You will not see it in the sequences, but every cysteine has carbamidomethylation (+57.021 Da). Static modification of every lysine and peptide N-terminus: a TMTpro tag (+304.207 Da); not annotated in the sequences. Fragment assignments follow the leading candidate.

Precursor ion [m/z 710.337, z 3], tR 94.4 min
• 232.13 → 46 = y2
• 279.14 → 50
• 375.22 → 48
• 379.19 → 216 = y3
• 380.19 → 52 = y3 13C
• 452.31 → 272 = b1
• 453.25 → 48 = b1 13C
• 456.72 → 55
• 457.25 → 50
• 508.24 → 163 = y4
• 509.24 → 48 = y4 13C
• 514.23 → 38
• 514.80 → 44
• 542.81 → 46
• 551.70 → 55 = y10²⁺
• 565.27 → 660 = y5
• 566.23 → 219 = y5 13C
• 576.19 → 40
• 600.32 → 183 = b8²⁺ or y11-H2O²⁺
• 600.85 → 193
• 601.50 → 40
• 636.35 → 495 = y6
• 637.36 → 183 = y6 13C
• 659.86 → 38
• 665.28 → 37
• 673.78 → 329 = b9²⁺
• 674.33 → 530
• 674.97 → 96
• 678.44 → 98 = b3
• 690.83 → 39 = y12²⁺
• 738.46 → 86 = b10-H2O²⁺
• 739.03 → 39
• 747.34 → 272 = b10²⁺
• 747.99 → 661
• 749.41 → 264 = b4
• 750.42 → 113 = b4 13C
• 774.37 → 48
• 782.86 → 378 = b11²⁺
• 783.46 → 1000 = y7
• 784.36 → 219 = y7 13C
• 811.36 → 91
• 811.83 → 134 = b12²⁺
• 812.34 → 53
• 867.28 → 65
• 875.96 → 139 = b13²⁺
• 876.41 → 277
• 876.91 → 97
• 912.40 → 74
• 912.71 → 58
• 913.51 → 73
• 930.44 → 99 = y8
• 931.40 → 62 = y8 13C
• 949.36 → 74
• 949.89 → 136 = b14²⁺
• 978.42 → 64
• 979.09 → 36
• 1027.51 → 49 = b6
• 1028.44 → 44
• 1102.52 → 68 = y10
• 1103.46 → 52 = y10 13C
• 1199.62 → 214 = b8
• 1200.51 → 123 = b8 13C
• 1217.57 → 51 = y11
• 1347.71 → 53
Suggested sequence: FPEAYDGDFFAGEFGR, 99%
Elemental formula: C94[13C]7H134N20[15N]2O29; Theoretical neutral mass: 2127.9863 Da; Intensity explained: 68%; Cleavages seen: 12 of 15; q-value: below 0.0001; Order not fixed by the main ion series: P2-E3, G7-D8, G15-R16

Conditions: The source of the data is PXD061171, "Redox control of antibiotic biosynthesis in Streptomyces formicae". Species sampled: Streptomyces formicae. Sample conditions: material: whole-cell biomass; medium: SFM agar; time: 5 days growth. The protease used was trypsin. Acquired on Orbitrap Eclipse with CID. MS2 resolution: low (0.5 m/z tolerance).